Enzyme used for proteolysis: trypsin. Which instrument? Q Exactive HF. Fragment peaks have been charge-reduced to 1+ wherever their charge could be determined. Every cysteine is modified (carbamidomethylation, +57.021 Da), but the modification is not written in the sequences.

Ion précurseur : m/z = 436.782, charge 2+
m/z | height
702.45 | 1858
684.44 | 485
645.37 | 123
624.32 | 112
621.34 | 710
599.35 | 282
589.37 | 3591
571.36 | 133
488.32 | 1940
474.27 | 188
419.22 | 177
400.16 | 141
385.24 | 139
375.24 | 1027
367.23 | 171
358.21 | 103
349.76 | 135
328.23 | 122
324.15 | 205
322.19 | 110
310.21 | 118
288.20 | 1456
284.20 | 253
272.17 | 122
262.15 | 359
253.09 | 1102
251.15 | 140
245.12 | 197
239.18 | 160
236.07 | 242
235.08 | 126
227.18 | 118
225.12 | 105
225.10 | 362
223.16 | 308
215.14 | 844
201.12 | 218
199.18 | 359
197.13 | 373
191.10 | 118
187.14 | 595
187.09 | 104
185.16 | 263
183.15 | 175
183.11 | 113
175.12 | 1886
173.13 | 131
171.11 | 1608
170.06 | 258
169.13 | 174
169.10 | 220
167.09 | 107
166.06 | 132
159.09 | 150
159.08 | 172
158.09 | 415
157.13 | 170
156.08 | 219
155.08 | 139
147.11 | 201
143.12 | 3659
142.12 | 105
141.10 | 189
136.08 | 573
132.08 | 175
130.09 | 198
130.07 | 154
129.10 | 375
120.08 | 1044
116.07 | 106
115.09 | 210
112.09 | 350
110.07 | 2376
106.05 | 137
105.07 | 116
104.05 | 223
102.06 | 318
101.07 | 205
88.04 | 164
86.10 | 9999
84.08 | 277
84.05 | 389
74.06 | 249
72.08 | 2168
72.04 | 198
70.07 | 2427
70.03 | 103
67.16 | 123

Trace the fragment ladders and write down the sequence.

Precursor record: m/z 436.782 | charge 2+ | neutral mass 871.549 Da.

y series | from C-terminus | start H2O + H+ (19.018):
y1 175.12: +156.10 = R
y2 262.15: +87.03 = S
y3 375.24: +113.09 = L/I
y4 488.32: +113.08 = L/I
y5 589.37: +101.05 = T
y6 702.45: +113.08 = L/I
Difference between MH+ and the last y ion: 170.11 = a gap (could be A + V, or G + L/I, in either order)

Reading from the N-terminal end, the b series starts at a proton (1.007):
b2 171.11: +170.10 = a gap (could be A + V, or G + L/I, in either order)
b3 284.20: +113.09 = L/I
b4 385.24: +101.04 = T

So far the sequence reads <gap 170.10>LTLLSR, with masses in place of the unread parts. L = Leu or Ile.

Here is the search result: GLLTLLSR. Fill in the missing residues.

170.10: GL, 170.106 by calculation
Whole peptide: calculated 871.549 Da, measured 871.549.

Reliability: 99%
Ion assignments:
| m/z | ion |
|---|---|
| 175.12 | y_1 |
| 262.15 | y_2 |
| 375.24 | y_3 |
| 488.32 | y_4 |
| 589.37 | y_5 |
| 702.45 | y_6 |
| 171.11 | b_2 |
| 284.20 | b_3 |
| 385.24 | b_4 |
| 158.09 | y_1-NH3 |
| 245.12 | y_2-NH3 |
| 358.21 | y_3-NH3 |
| 571.36 | y_5-H2O |
| 684.44 | y_6-H2O |
| 367.23 | b_4-H2O |
| 143.12 | a_2 |
| 173.13 | internal-LS-CO |
| 183.11 | internal-LS-H2O |
| 187.14 | internal-LT-CO |
| 197.13 | internal-LT-H2O |
| 199.18 | internal-LL-CO |
| 201.12 | internal-LS |
| 215.14 | internal-LT |
| 227.18 | internal-LL |
| 310.21 | internal-LLT-H2O |
| 328.23 | internal-LLT |
| 74.06 | imm(T) |
| 86.10 | imm(L/I) |
| 112.09 | imm(R-NH3) |